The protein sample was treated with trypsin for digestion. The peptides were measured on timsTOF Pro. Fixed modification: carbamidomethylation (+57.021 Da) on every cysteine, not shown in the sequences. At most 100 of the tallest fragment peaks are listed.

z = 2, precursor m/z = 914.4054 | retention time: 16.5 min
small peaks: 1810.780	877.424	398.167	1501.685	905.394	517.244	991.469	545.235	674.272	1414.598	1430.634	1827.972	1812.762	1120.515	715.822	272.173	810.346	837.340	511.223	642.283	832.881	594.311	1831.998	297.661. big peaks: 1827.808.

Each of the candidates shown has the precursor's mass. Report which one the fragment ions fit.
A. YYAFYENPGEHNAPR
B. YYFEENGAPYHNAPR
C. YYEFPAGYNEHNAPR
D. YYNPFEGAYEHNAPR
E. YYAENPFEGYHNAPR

YYAFYENPGEHNAPR, listed as A.

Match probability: 99%
Peak annotations:
272.173  y2
594.311  y5
877.424  y8
991.469  y9
1120.515  y10
642.283  y11++
1430.634  y12
715.822  y12++
1501.685  y13
832.881  y14++
398.167  b3
545.235  b4
837.340  b6
517.244  a4
905.394  precursor-H2O++
1827.808  precursor